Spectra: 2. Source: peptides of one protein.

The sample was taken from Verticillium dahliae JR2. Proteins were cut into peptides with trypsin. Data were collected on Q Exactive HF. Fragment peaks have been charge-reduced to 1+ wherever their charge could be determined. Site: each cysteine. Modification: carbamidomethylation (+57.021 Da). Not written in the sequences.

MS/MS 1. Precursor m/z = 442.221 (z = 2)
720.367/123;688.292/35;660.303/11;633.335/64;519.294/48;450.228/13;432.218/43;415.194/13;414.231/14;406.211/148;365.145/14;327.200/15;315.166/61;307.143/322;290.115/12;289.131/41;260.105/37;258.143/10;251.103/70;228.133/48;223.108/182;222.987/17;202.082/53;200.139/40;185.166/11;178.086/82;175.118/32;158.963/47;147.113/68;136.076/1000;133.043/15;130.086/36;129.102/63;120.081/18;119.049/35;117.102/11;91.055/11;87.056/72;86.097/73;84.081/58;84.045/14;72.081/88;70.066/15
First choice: YSNIVCK, probability 0.99
Identified fragments:
720.367/123 = y6;688.292/35 = ?;660.303/11 = ?;633.335/64 = y5;519.294/48 = y4;450.228/13 = ?;432.218/43 = ?;415.194/13 = ?;414.231/14 = SNIV internal;406.211/148 = y3;365.145/14 = b3;327.200/15 = NIV internal;315.166/61 = SNI internal;307.143/322 = y2;290.115/12 = y2-NH3;289.131/41 = y2-H2O;260.105/37 = VC internal;258.143/10 = ?;251.103/70 = b2;228.133/48 = NI internal;223.108/182 = a2;222.987/17 = ?;202.082/53 = SN internal;200.139/40 = NI-CO internal;185.166/11 = ?;178.086/82 = ?;175.118/32 = ?;158.963/47 = ?;147.113/68 = y1;136.076/1000 = imm. Y;133.043/15 = imm. C(cam);130.086/36 = y1-NH3;129.102/63 = y1-H2O;120.081/18 = ?;119.049/35 = ?;117.102/11 = ?;91.055/11 = ?;87.056/72 = imm. N;86.097/73 = imm. L/I;84.081/58 = imm. K-NH3;84.045/14 = ?;72.081/88 = imm. V;70.066/15 = ?

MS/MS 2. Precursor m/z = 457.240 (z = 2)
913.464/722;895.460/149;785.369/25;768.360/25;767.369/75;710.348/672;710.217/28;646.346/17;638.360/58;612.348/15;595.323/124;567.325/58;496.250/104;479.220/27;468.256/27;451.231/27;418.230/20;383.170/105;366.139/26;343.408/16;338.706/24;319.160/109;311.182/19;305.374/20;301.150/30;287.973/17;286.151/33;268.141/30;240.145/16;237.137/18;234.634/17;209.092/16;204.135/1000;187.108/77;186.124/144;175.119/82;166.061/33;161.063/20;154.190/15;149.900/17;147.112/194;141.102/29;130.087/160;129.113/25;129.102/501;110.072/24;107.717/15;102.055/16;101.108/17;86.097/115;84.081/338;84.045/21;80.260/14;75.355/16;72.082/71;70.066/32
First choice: (pyro)-QRDIVDGK, probability 0.99
Identified fragments:
913.464/722 = ?;895.460/149 = ?;785.369/25 = ?;768.360/25 = ?;767.369/75 = b7;710.348/672 = b6;710.217/28 = ?;646.346/17 = y6;638.360/58 = ?;612.348/15 = ?;595.323/124 = b5;567.325/58 = a5;496.250/104 = b4;479.220/27 = b4-NH3;468.256/27 = a4;451.231/27 = ?;418.230/20 = y4;383.170/105 = b3;366.139/26 = b3-NH3;343.408/16 = ?;338.706/24 = ?;319.160/109 = y3;311.182/19 = ?;305.374/20 = ?;301.150/30 = y3-H2O;287.973/17 = ?;286.151/33 = ?;268.141/30 = b2;240.145/16 = a2;237.137/18 = ?;234.634/17 = ?;209.092/16 = ?;204.135/1000 = y2;187.108/77 = y2-NH3;186.124/144 = y2-H2O;175.119/82 = ?;166.061/33 = ?;161.063/20 = ?;154.190/15 = ?;149.900/17 = ?;147.112/194 = y1;141.102/29 = ?;130.087/160 = y1-NH3;129.113/25 = imm. R;129.102/501 = y1-H2O;110.072/24 = ?;107.717/15 = ?;102.055/16 = ?;101.108/17 = imm. K;86.097/115 = imm. L/I;84.081/338 = imm. K-NH3;84.045/21 = a1;80.260/14 = ?;75.355/16 = ?;72.082/71 = imm. V;70.066/32 = ?

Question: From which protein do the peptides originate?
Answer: 40S ribosomal protein S18 (BJF96_g1810, A0A2J8EQ20).

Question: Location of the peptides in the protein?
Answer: YSNIVCK (42-48), QRDIVDGK (89-96).

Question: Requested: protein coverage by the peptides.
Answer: 10% coverage, from 15 of 156 residues.